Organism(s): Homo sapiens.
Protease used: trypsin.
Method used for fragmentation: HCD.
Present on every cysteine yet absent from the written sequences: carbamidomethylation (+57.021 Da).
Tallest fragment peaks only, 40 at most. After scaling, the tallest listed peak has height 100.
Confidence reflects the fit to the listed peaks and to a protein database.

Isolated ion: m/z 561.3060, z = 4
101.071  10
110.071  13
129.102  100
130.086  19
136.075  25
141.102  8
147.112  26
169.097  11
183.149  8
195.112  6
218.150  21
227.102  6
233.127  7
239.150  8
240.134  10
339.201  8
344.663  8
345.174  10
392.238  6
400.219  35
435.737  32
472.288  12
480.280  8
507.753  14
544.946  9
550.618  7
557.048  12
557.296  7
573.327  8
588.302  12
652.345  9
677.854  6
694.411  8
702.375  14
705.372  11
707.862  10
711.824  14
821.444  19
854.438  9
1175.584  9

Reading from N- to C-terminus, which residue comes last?
K (lysine).

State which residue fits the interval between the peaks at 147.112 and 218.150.
The spacing comes out at 71.038. That corresponds to alanine (A), residue mass 71.037.

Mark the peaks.
immonium Q: 101.071
immonium H: 110.071
y(1)-H2O: 129.102
y(1)-NH3: 130.086
immonium Y: 136.075
y(1): 147.112
y(2): 218.150
int(QPL): 339.201
b(3): 345.174
y(4): 480.280
b(14)^3+: 550.618
parent-NH3^4+: 557.048
parent-NH3^4+ M+1: 557.296
y(10)^2+: 588.302
y(11)^2+: 652.345
y(6): 694.411
y(18)^3+: 705.372
y(12)-NH3^2+: 707.862
y(14)^2+: 821.444
y(7): 854.438
y(10): 1175.584

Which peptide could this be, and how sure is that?
KTDKQPLQKPSHCTIYVAK
Estimated confidence: high

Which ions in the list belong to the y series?
y1, y2, y4, y6, y7, y10, y11, y14 and y18.

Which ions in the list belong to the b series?
b3 and b14.

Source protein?
Leucine--tRNA ligase, cytoplasmic (LARS1, Q9P2J5), residues 924 to 942.

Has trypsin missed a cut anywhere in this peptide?
The enzyme failed to cut after K1 and K4, giving a count of 2.